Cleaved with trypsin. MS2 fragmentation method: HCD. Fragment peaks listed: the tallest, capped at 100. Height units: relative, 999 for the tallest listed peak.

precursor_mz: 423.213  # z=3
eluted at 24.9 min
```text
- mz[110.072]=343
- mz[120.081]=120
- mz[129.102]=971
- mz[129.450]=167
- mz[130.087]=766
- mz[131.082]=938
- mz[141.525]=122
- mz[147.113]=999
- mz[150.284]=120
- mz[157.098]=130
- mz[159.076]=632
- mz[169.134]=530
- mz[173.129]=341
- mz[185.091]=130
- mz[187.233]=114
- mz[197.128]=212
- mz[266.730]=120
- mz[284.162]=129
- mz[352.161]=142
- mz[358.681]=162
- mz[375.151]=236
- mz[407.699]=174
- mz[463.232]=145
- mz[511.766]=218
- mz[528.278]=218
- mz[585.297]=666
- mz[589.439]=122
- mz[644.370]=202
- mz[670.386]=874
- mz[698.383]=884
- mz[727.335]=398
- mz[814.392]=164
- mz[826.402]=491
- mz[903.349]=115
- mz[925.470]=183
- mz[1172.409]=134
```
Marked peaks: 147.113 is y1, 727.335 is y6, 826.402 is y7, 925.470 is y8, 511.766 is y9^2, 159.076 is b2, 129.102 is y1-H2O, 130.087 is y1-NH3, 131.082 is a2, 157.098 is VG internal, 169.134 is PV-CO internal, 185.091 is SP internal, 197.128 is PV internal, 284.162 is SPV internal, 110.072 is H immonium
Suggested sequence: SASPVVGEHQEK, very strong, 99%
Modifications: none
Elemental formula: C53H86N16O20
Calculated mass: 1266.6204 Da
Intensity explained: 57%
Cleavages seen: 6 of 11
Residues whose order the peaks leave open: S1-A2, G7-E11